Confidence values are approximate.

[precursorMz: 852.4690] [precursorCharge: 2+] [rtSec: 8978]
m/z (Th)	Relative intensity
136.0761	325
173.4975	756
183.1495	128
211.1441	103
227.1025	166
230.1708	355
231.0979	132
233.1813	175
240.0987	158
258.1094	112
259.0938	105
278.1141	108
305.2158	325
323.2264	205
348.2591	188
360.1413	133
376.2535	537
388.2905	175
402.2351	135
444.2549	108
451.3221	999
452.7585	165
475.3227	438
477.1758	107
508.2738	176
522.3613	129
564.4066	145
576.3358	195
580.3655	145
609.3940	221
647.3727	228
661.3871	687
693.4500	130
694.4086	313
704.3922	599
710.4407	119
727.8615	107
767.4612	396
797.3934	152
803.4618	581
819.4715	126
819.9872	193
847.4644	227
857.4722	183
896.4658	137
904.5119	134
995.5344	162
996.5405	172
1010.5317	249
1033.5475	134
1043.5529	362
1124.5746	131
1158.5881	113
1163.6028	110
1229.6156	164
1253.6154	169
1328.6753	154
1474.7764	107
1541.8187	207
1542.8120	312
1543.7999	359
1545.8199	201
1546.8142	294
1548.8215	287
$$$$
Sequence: (tmtpro)-AVADWYNEK(tmtpro)
Conf.: very high, 99%
Mods: a TMTpro tag on the N-terminus and a TMTpro tag on K9; Elemental formula: C66[13C]14H120N14[15N]4O22; Bonds covered: 8 of 8; From protein: RNA-binding protein Ro60 (RO60, O08848); Residues: 151-159
Identified fragments:
ion	m/z
Imm-Y	136.0761
intact tag	305.2158
a1	348.2591
b1	376.2535
y1	451.3221
b2	475.3227
y2	580.3655
b4	661.3871
y3	694.4086
a5	819.4715
b5	847.4644
y4	857.4722
b6	1010.5317
y5	1043.5529
b7	1124.5746
y6	1158.5881
y7	1229.6156
b8	1253.6154
y8	1328.6753

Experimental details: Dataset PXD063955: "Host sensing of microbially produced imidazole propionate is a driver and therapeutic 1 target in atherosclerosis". The sample was taken from Mus musculus. The protease used was trypsin. Acquisition: HCD on Orbitrap Fusion.